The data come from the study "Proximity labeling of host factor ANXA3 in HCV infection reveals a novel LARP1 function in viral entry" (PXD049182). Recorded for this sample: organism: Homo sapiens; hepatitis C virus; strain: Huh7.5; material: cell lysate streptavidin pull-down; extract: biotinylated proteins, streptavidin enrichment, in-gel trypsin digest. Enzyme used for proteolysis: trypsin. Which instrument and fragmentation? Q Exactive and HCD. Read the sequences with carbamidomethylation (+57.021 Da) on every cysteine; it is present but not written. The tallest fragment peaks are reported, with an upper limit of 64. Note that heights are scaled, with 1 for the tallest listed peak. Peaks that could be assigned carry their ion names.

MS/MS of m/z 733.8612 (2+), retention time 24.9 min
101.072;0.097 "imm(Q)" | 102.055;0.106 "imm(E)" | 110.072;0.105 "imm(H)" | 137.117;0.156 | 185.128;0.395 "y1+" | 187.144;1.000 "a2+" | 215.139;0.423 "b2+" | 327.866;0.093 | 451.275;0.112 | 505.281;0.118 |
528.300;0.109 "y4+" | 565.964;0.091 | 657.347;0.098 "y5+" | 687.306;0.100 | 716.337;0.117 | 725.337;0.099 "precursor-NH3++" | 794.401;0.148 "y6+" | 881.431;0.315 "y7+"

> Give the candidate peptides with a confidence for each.
TLENQSHETLER(+10) (very strong)

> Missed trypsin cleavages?
Missed sites: 0.

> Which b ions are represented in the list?
b2.